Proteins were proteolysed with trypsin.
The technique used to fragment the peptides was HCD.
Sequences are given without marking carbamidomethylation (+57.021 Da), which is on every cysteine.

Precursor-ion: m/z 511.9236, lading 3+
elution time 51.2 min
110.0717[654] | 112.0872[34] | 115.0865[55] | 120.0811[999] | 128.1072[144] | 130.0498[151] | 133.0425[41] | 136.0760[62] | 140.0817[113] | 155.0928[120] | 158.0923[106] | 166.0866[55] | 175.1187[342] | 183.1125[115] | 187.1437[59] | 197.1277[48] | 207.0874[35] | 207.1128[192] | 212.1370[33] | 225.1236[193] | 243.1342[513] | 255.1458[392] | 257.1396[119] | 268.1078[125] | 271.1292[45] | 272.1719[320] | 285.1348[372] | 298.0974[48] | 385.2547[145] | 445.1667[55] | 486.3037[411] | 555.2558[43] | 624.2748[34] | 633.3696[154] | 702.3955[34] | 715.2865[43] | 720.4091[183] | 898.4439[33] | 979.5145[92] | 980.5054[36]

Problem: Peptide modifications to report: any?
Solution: Yes, the following: acetylation on the N-terminus.

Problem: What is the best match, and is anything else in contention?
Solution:
#1 [+42.0106]-DLFHCVSFTLPR (confidence 99%)

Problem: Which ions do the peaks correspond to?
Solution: 120.0811: imm F | 110.0717: imm H | 243.1342: a2 | 486.3037: y4 | 255.1458: y2-NH3 | 285.1348: FH internal | 175.1187: y1 | 272.1719: y2 | 720.4091: y6 | 633.3696: y5 | 130.0498: a1 | 385.2547: y3 | 257.1396: FH-CO internal | 158.0923: y1-NH3 | 445.1667: FHC internal | 298.0974: HC internal | 271.1292: b2 | 555.2558: b4 | 715.2865: b5 | 133.0425: imm C(cam) | 112.0872: imm R-NH3 | 702.3955: y6-H2O

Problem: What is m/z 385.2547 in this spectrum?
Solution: m/z 385.2547 is due to y3, that is, the last 3 residues (LPR), charge 1+.

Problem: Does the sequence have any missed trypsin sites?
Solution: No missed cleavages.